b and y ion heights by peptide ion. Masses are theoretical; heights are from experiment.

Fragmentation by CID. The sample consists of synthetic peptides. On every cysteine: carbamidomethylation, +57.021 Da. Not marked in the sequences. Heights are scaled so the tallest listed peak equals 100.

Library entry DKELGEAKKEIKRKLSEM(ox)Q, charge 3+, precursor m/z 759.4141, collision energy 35
244.129/6 [b2]
272.142/1 [b5++]
294.112/6 [y2]
372.182/3 [b7++]
373.172/10 [b3]
376.186/4 [y6++]
436.230/1 [b8++]
454.237/6 [y7++]
486.256/14 [b4]
500.277/7 [b9++]
510.186/4 [y4]
518.284/2 [y8++]
543.277/2 [b5]
564.798/13 [b10++]
574.826/13 [y9++]
621.340/2 [b11++]
623.271/10 [y5]
639.348/7 [y10++]
672.320/24 [b6]
685.388/45 [b12++]
703.395/9 [y11++]
743.357/21 [b7]
751.365/1 [y6]
802.961/7 [y13++]
827.486/7 [b14++]
867.483/11 [y14++]
884.028/22 [b15++]
895.993/55 [y15++]
907.467/6 [y7]
927.544/4 [b16++]
952.535/100 [y16++]
992.065/22 [b17++]
999.547/4 [b9]
1017.057/83 [y17++]
1035.562/3 [y8]
1065.583/66 [b18++]
1081.104/2 [y18++]
1128.589/6 [b10]
1148.646/3 [y9]
1241.674/4 [b11]
1277.688/2 [y10]
1369.769/1 [b12]
1405.783/2 [y11]

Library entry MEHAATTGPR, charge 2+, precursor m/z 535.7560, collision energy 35
175.119/12 [y1]
261.090/4 [b2]
266.148/2 [y5++]
272.172/7 [y2]
321.139/2 [b6++]
329.193/12 [y3]
337.185/1 [y7++]
398.149/34 [b3]
400.174/27 [b8++]
405.714/100 [y8++]
430.241/11 [y4]
469.186/18 [b4]
470.236/24 [y9++]
531.289/4 [y5]
540.224/2 [b5]
602.326/31 [y6]
641.271/10 [b6]
673.363/36 [y7]
742.319/3 [b7]
799.340/5 [b8]
810.422/13 [y8]
896.393/10 [b9]
939.464/1 [y9]

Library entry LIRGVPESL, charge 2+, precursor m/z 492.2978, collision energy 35
219.134/16 [y2]
227.175/6 [b2]
270.187/1 [b5++]
318.713/1 [b6++]
379.214/1 [y7++]
383.235/7 [b7++]
383.277/7 [b3]
426.751/57 [b8++]
435.756/2 [y8++]
440.298/1 [b4]
445.229/82 [y4]
539.366/100 [b5]
544.298/1 [y5]
601.319/2 [y6]
636.419/2 [b6]
757.420/4 [y7]
765.462/29 [b7]
852.494/10 [b8]
870.504/1 [y8]

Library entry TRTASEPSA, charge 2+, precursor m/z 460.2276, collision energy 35
177.087/4 [y2]
258.156/4 [b2]
259.140/1 [b5++]
274.140/85 [y3]
372.188/16 [b7++]
403.182/6 [y4]
415.704/54 [b8++]
430.241/6 [b4]
490.214/1 [y5]
517.273/6 [b5]
561.251/1 [y6]
646.315/100 [b6]
662.299/6 [y7]
743.368/1 [b7]
830.400/3 [b8]

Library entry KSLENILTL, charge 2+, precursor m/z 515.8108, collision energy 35
216.134/1 [b2]
233.150/52 [y2]
329.218/2 [b3]
343.198/4 [b6++]
346.234/13 [y3]
399.740/7 [b7++]
450.263/63 [b8++]
458.261/5 [b4]
459.318/5 [y4]
572.304/4 [b5]
573.361/4 [y5]
685.388/26 [b6]
702.403/1 [y6]
798.472/100 [b7]
815.487/1 [y7]
899.520/50 [b8]
902.519/1 [y8]